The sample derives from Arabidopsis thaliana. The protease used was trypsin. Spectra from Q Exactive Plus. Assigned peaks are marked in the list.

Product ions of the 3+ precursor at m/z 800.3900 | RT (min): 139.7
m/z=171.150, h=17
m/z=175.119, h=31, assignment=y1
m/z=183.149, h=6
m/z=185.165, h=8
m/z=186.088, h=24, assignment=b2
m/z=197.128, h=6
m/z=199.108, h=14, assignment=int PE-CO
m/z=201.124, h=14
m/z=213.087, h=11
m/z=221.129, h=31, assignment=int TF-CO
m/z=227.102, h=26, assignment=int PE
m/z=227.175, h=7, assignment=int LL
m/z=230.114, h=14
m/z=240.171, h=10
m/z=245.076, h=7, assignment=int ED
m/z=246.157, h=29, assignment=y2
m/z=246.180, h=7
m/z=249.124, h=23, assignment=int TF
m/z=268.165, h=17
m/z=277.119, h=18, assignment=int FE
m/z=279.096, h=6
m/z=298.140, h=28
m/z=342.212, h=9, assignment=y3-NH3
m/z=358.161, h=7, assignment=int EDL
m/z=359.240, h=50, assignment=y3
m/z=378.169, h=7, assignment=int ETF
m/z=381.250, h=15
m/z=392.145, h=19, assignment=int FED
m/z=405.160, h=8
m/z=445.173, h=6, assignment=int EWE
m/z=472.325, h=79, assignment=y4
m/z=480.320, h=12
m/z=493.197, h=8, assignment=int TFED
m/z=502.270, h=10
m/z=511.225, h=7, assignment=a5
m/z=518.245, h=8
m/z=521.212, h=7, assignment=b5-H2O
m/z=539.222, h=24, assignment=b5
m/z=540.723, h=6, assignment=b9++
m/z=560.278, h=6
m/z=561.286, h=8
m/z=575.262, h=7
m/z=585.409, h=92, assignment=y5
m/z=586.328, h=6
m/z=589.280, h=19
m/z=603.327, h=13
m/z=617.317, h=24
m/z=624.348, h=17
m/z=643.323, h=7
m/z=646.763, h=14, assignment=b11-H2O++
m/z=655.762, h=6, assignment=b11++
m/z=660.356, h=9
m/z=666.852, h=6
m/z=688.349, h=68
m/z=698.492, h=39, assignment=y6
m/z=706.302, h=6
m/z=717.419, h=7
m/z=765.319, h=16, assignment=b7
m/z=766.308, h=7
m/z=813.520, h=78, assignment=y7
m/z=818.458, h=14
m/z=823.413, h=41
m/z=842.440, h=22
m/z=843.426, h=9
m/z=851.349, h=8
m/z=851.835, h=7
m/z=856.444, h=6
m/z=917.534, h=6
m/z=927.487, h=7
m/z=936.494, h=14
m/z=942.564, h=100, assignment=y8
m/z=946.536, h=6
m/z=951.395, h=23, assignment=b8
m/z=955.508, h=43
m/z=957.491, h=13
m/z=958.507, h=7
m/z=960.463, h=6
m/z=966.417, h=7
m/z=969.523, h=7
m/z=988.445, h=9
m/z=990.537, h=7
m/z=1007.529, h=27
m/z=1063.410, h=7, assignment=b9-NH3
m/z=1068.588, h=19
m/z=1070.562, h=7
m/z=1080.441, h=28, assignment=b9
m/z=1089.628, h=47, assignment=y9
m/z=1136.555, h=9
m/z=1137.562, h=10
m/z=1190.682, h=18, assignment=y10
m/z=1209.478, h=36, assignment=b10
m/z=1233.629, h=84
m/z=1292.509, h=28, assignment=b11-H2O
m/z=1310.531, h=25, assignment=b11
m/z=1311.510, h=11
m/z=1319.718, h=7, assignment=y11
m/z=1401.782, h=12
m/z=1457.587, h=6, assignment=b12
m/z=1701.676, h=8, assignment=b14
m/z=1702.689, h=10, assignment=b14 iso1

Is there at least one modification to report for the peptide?
No, there is none to report.

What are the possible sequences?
{"NAESHPEWEETFEDLLILAR": "near certain, 99%"}